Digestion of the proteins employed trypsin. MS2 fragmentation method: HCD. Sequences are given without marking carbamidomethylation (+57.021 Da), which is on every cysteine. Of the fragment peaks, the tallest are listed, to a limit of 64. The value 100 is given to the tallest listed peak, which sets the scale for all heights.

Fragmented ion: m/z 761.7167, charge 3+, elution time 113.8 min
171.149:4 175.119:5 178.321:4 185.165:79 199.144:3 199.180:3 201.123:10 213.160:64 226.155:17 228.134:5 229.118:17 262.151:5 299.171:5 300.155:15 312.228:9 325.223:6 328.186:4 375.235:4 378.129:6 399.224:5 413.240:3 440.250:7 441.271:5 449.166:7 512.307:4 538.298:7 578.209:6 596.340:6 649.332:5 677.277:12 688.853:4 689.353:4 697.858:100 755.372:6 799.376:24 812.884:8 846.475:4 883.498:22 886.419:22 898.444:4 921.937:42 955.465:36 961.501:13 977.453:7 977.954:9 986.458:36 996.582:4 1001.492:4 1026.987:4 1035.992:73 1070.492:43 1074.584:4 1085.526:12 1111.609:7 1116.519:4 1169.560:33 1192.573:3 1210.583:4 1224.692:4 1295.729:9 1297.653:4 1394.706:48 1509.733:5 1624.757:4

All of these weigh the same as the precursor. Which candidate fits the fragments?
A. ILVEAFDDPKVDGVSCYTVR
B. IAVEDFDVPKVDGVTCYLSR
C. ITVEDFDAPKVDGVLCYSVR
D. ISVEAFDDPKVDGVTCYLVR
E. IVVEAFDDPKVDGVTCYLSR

Choice E (IVVEAFDDPKVDGVTCYLSR). b and y ions that find a matching peak: 4 for A, 15 for B, 2 for C, 3 for D and 26 for E.

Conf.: near certain, 99%
Peak labels:
171.149 → int VV-CO
175.119 → y1
185.165 → a2
199.144 → int VV
201.123 → int VT
213.160 → b2
226.155 → int PK
229.118 → int VE
262.151 → y2
300.155 → int VEA
312.228 → b3
325.223 → int PKV
328.186 → int VVE
375.235 → y3
378.129 → int FDD
399.224 → int VVEA
440.250 → int DPKV
441.271 → b4
449.166 → int AFDD
512.307 → b5
538.298 → y4
596.340 → int PKVDGV
649.332 → y11^2
688.853 → y12-H2O^2
689.353 → y12-H2O^2+i
697.858 → y12^2
755.372 → y13^2
799.376 → y6
812.884 → y14^2
886.419 → y15^2
898.444 → y7
921.937 → y16^2
955.465 → y8
977.453 → y17-H2O^2
977.954 → y17-NH3^2
986.458 → y17^2
1026.987 → y18-H2O^2
1035.992 → y18^2
1070.492 → y9
1085.526 → y19^2
1169.560 → y10
1297.653 → y11
1394.706 → y12
1509.733 → y13
1624.757 → y14